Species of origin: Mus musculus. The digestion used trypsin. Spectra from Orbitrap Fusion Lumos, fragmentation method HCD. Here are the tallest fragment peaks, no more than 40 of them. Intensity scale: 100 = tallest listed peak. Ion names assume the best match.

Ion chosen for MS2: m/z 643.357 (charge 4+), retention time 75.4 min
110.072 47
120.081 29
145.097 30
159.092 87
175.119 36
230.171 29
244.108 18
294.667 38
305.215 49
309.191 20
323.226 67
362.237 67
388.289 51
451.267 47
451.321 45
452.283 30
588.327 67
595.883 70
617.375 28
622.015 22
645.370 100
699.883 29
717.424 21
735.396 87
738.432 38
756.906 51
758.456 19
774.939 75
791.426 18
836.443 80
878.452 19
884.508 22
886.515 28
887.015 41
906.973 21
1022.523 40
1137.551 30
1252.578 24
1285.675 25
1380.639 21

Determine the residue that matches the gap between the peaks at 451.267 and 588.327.
The interval measures 137.060 and matches histidine (H), residue mass 137.059.

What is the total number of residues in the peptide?
Peptide length = 15 residues.

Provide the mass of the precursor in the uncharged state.
Result 2569.399 Da; calc: (m/z − 1.00728) × 4.

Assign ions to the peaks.
y1 175.119
y3 451.267
y4 588.327
y4(2+) 294.667
y5 735.396
y6 836.443
y7 1022.523
y8 1137.551
y9 1252.578
y10 1380.639
y11(2+) 906.973
b1 362.237
b3 645.370
b4 758.456
b5(2+) 595.883
b7(2+) 717.424
b8(2+) 774.939
a3 617.375
internal K[+304.2071]QDD 791.426
imm. H 110.072
imm. F 120.081
imm. W 159.092
intact tag 305.215

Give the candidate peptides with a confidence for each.
  [+304.2071]-GPWLK[+304.2071]QDDWTFHYLR (prob. 90%)

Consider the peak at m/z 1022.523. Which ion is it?
Ion: y7. m/z: 1022.523. Corresponds to the last 7 residues (WTFHYLR), charge 1+.

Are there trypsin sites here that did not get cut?
1 found, after K5.

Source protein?
NADH dehydrogenase [ubiquinone] 1 alpha subcomplex subunit 10, mitochondrial (Ndufa10, Q99LC3), residues 281 to 295.